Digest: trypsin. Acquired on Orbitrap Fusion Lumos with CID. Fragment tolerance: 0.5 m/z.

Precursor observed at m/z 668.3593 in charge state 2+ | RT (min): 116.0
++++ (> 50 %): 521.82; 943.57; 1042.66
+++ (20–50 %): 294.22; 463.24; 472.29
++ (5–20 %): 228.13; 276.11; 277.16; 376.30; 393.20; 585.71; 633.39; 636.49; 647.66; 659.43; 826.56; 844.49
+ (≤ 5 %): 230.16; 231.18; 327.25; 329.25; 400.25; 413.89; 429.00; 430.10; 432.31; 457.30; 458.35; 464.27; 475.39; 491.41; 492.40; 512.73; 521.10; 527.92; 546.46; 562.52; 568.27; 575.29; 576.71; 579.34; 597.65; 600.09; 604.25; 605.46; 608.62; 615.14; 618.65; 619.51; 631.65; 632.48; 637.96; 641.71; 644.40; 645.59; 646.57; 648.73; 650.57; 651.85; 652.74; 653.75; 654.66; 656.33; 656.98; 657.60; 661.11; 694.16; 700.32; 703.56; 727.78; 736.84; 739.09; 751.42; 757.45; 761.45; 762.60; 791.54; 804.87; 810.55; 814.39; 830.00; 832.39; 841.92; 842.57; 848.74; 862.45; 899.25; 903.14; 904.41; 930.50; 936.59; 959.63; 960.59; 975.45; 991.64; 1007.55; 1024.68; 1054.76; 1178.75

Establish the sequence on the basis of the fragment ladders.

The precursor's neutral mass is 1334.704 Da, given m/z 668.3593 and charge 2+.

y-ion series, C-terminus onward, starting at 19.018 (water plus a proton):
y2 294.22: +275.20 = a mass that would fit C(+57.02) + D, or F + Q, or M(+15.99) + Q
y3 393.20: +98.98 = V
y4 492.40: +99.20 = V
y6 636.49: +144.09 = a mass that would fit G + S
y7 751.42: +114.93 = D
y9 936.59: +185.17 = a mass that would fit A + N, or G + Q
y10 1007.55: +70.96 = A
Remaining mass between the last y ion and MH+: 328.16 = V with the terminal +229.16

The b series is read from the N-terminus and starts from a proton (1.007):
b1 329.25: +328.24 = V with the terminal +229.16
b2 400.25: +71.00 = A
b? 757.45: +357.20 = a mass that would fit K(+229.16)
b? 844.49: +87.04 = S
b? 943.57: +99.08 = V
b? 1042.66: +99.09 = V
MH+ minus water minus the last b ion: 275.04 = a mass that would fit C(+57.02) + D, or F + Q, or M(+15.99) + Q

b 757.45 plus y 636.49 differs from the neutral mass plus two protons by 57.22 = G

Result: [TMT6plex]-VA[gap 185.17]DGSVV[gap 275.20], incomplete where a mass is shown.

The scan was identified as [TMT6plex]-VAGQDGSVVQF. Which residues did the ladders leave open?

The gap of 185.17 is GQ, calculated 185.080.
The gap of 275.20 is QF, calculated 275.127.
Peptide mass: 1334.703 Da (calculated).

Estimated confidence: secure, 99%
Annotated peaks: y2-H2O (276.11); y2 (294.22); b1 (329.25); y3-NH3 (376.30); y3 (393.20); b2 (400.25); y4-NH3 (475.39); y4 (492.40); y6 (636.49); parent-H2O^2 (659.43); y7 (751.42); b6 (757.45); b7-H2O (826.56); b7 (844.49); y8-NH3 (862.45); y9 (936.59); b8 (943.57); y10 (1007.55); b9-H2O (1024.68); b9 (1042.66)